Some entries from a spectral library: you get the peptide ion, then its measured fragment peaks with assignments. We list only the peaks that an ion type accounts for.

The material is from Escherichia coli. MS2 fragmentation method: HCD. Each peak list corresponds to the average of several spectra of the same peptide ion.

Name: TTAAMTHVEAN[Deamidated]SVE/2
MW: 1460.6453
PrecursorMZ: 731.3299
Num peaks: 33
102.055 14 E immonium
104.053 5 M immonium
110.072 11 H immonium
130.050 21 y(1)-H2O
148.060 100 y(1)
159.113 16 int. SV-CO
173.092 5 int. TA
175.107 43 a(2)
185.092 34 b(2)-H2O
187.108 15 int. SV
203.103 47 b(2)
229.118 7 y(2)-H2O
247.129 68 y(2)
256.129 37 b(3)-H2O
274.140 15 b(3)
327.166 8 b(4)-H2O
345.177 15 b(4)
520.225 6 y(5)
686.328 7 a(7)
696.310 8 b(7)-H2O
714.320 17 b(7)
785.397 5 a(8)
813.392 26 b(8)
942.433 33 b(9)
1013.464 31 b(10)
1128.505 11 b(11)
1187.540 5 a(12)
1188.527 5 y(11)
1197.524 37 b(12)-H2O
1215.535 32 b(12)
1259.558 7 y(12)
1296.592 6 b(13)-H2O
1314.596 5 b(13)
How sure: near certain, 99%

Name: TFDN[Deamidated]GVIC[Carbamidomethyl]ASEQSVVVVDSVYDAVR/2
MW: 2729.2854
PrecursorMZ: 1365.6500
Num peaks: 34
120.081 19 F immonium
175.119 57 y(1)
221.129 34 a(2)
232.075 9 int. C[Carbamidomethyl]A
249.124 16 b(2)
263.103 7 int. FD
272.125 17 int. N[Deamidated]GV
274.123 10 int. IC[Carbamidomethyl]
274.188 8 y(2)
288.083 14 int. DN[Deamidated]G
319.107 7 int. C[Carbamidomethyl]AS
345.224 95 y(3)
364.151 19 b(3)
387.151 15 int. DN[Deamidated]GV
460.254 14 y(4)
518.187 16 b(5)-H2O
536.198 14 b(5)
617.258 20 b(6)-H2O
623.316 21 y(5)
635.269 15 b(6)
722.386 9 y(6)
809.415 100 y(7)
924.443 40 y(8)
1023.510 42 y(9)
1122.580 48 y(10)
1221.648 45 y(11)
1320.722 16 y(12)
1407.749 29 y(13)
1518.792 9 y(14)-NH3
1535.811 19 y(14)
1664.854 14 y(15)
1751.883 27 y(16)
1822.925 18 y(17)
1982.956 25 y(18)
How sure: near certain, 99%

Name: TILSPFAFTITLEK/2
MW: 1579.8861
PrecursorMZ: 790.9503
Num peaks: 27
120.082 30 F immonium
129.103 27 y(1)-H2O
130.087 6 y(1)-NH3
147.114 10 y(1)
173.130 41 int. LS-CO
187.146 100 a(2)
197.130 9 b(2)-H2O
199.182 8 int. IL-CO
201.125 26 int. LS
227.177 8 int. IL
258.147 5 y(2)-H2O
316.168 6 int. PFA
328.226 14 b(3)
397.248 5 b(4)-H2O
415.257 6 b(4)
490.289 9 y(4)
583.831 18 y(10) 2+
603.375 5 y(5)
677.367 5 int. PFAFTI
704.426 8 y(6)
851.496 13 y(7)
922.537 17 y(8)
1069.604 9 y(9)
1149.639 5 y(10)-NH3
1166.654 39 y(10)
1253.687 18 y(11)
1366.776 14 y(12)
How sure: near certain, 99%

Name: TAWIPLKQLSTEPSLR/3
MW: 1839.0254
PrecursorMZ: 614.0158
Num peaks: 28
145.098 36 a(2)
159.093 100 W immonium
173.093 24 b(2)
175.120 19 y(1)
236.649 5 y(4) 2+
242.152 14 int. QL
242.188 6 int. LK
258.125 6 int. AW
272.178 38 int. WI-CO
300.173 8 int. WI
339.242 17 int. PLK
359.173 52 b(3)
455.262 5 y(4)-NH3
467.301 15 int. PLKQ
472.293 55 y(4)
579.831 24 y(10) 2+
601.335 10 y(5)
636.374 5 y(11) 2+
667.412 8 int. PLKQLS
702.382 22 y(6)
741.444 13 y(13) 2+
789.415 48 y(7)
834.482 5 y(14) 2+
902.509 42 y(8)
938.553 6 b(8)
1013.537 7 y(9)-NH3
1030.559 36 y(9)
1158.654 10 y(10)
How sure: near certain, 99%

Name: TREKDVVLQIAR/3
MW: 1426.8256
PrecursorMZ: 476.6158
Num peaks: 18
101.071 16 Q immonium
102.055 18 E immonium
158.092 13 y(1)-NH3
175.119 100 y(1)
246.156 13 y(2)
315.663 13 b(5) 2+
359.240 27 y(3)
365.198 26 b(6) 2+
406.221 61 b(7)-NH3 2+
457.279 16 y(8) 2+
470.273 12 y(4)-NH3
487.298 60 y(4)
600.383 76 y(5)
601.394 21 y(5) isotope
630.321 33 b(5)
699.455 19 y(6)
729.388 26 b(6)
828.454 13 b(7)
How sure: near certain, 99%